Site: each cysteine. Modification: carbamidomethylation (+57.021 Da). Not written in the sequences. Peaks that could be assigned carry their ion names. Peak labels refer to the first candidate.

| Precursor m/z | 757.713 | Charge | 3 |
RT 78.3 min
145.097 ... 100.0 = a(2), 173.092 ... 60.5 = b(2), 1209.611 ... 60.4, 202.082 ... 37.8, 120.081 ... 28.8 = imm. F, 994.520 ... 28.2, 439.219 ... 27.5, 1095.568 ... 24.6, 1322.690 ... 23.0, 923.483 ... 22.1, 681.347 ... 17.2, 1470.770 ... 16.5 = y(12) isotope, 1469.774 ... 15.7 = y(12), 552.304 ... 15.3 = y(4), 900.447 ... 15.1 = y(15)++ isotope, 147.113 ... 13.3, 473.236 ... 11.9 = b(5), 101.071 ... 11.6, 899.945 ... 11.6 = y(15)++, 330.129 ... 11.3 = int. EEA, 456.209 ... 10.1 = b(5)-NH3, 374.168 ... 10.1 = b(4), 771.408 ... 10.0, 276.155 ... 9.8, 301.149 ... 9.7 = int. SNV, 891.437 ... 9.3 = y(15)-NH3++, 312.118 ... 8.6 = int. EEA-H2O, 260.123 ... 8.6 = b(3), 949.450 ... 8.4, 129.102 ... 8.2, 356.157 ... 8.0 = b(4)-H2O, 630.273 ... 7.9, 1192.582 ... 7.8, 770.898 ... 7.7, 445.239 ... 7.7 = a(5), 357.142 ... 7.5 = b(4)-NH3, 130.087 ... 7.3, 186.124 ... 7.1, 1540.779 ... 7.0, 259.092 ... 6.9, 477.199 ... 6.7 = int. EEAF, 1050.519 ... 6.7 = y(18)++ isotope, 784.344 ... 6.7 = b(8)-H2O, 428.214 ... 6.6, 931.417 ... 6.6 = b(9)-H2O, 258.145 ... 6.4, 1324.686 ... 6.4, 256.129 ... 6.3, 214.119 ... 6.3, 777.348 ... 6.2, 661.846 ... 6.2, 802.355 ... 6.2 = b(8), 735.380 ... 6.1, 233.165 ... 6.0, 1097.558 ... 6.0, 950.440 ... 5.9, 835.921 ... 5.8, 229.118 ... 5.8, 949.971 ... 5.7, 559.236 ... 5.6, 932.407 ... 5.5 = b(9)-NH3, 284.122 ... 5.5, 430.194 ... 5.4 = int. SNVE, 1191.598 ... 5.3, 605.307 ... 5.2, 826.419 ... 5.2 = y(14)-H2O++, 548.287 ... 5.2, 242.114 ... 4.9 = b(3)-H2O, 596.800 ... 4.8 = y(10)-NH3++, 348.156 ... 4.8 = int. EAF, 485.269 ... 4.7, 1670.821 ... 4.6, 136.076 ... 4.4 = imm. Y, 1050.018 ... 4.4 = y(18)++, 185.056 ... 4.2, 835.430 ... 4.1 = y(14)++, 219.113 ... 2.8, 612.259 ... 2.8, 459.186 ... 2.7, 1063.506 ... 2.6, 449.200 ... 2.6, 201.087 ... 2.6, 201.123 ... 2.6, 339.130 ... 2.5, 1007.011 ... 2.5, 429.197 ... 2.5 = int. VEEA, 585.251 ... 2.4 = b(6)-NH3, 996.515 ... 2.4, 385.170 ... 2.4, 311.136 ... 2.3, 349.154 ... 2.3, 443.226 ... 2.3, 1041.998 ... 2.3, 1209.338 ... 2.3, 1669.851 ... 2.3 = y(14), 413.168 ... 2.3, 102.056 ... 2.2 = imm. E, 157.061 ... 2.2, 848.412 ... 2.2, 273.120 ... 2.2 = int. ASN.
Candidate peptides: {"TASNVEEAFIN(deam)TAKEIYEKI": "90%"}
Intensity explained: 46%
Cleavages seen: 7 of 19
Organism: Homo sapiens
Neutral mass: 2270.117 Da
Order taken from the database: T1-A2, E7-A8, F9-I16, Y17-I20

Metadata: Source organism: Homo sapiens. Conditions of this sample: extract: diGly (K-epsilon-GG) ubiquitin remnant enrichment; method: triplex SILAC (light/medium/heavy), basic reversed-phase fractionation, Q Exactive; silac mix: light DMSO, medium lenalidomide 1 uM, heavy lenalidomide 10 uM; fraction: 7. Fragmented using HCD.